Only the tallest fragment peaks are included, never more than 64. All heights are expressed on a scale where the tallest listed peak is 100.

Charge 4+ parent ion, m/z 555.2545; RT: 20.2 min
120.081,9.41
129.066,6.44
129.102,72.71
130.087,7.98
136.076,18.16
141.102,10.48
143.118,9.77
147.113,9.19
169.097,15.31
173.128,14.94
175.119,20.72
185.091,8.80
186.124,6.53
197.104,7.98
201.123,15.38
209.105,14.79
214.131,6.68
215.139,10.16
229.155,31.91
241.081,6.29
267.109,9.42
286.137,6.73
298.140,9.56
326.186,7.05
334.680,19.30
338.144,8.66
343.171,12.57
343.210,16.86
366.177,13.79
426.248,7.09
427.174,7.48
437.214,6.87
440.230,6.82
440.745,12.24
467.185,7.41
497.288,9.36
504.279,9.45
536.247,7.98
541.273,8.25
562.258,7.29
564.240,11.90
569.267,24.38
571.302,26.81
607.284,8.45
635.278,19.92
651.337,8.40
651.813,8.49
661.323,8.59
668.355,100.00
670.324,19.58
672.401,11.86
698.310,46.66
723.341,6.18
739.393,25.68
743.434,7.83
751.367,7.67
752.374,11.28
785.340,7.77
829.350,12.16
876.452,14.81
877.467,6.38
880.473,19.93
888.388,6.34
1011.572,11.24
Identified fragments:
mz,ion
175.119,y1
197.104,b2-NH3
214.131,b2
298.140,internal-PAE
326.186,y3-NH3
334.680,y6²⁺
338.144,internal-EHA
343.171,b3
343.210,y3
440.230,b4
467.185,internal-AEEH
541.273,a5
564.240,internal-PAEEH
569.267,b5
571.302,y5
635.278,internal-PAEEHA
651.813,y12²⁺
668.355,y6
698.310,b6
739.393,y7
829.350,b7
876.452,y8
Rank 1: GREPEEMSPAEEHAPPMPAR - 99%
PTMs: none | Error: -2.4 ppm | Explained intensity: 45% | Backbone bonds with an ion: 13 of 19 | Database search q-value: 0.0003 | Protein match: Actin binding protein (AA0117_g3020, A0A177D5F6) | Position in protein: 600-619 | Observed mass: 2216.989 Da

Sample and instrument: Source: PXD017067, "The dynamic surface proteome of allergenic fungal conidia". Protein digestion was performed with trypsin. MS instrument: Q Exactive.